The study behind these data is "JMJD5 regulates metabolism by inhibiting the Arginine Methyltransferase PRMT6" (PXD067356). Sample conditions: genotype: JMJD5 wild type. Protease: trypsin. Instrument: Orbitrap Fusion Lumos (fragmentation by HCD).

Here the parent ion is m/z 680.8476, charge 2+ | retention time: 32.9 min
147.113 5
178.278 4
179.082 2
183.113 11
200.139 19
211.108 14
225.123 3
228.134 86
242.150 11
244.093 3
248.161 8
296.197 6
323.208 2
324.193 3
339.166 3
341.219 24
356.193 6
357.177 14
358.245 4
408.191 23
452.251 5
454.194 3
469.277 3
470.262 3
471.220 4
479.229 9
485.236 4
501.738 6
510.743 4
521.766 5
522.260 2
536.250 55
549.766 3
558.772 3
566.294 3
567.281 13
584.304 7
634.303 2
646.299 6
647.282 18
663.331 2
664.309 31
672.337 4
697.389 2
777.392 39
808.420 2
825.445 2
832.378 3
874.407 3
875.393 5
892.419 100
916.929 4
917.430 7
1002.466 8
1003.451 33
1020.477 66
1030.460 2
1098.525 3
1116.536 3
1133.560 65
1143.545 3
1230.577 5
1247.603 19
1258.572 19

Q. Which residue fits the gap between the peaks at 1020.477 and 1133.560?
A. Observed difference: 113.083. Matching residue: leucine or isoleucine (L/I). Residue mass: 113.084.

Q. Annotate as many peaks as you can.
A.
* 147.113 = y1 +K
* 248.161 = y2 +T
* 408.191 = y3 +C[Carbamidomethyl]
* 479.229 = y4 +A
* 536.250 = y5 +G
* 664.309 = y6 +Q
* 777.392 = y7 +L
* 892.419 = y8 +D
* 1020.477 = y9 +Q
* 510.743 = y9^2+
* 1133.560 = y10 +L
* 567.281 = y10^2+
* 1247.603 = y11 +N
* 228.134 = b2 +IN
* 341.219 = b3 +L
* 469.277 = b4 +Q
* 584.304 = b5 +D
* 697.389 = b6 +L
* 825.445 = b7 +Q
* 646.299 = y6-H2O
* 647.282 = y6-NH3
* 874.407 = y8-H2O
* 875.393 = y8-NH3
* 1002.466 = y9-H2O
* 1003.451 = y9-NH3
* 501.738 = y9-H2O^2+
* 1116.536 = y10-NH3
* 558.772 = y10-NH3^2+
* 1230.577 = y11-NH3
* 211.108 = b2-NH3
* 323.208 = b3-H2O
* 324.193 = b3-NH3
* 452.251 = b4-NH3
* 566.294 = b5-H2O
* 808.420 = b7-NH3
* 200.139 = a2
* 672.337 = p-NH3^2+
* 242.150 = internal LQ
* 244.093 = internal QD
* 356.193 = internal NLQ
* 357.177 = internal LQD
* 470.262 = internal LQDL
* 471.220 = internal NLQD
* 485.236 = internal QDLQ

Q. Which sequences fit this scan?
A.
- INLQDLQGAC[Carbamidomethyl]TK (0.99)

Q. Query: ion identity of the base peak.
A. At m/z 892.419 the ion is y8, which denotes the last 8 residues (DLQGACTK), charge 1+.

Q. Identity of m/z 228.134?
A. The peak at m/z 228.134 is b2: the first 2 residues (IN), charge 1+.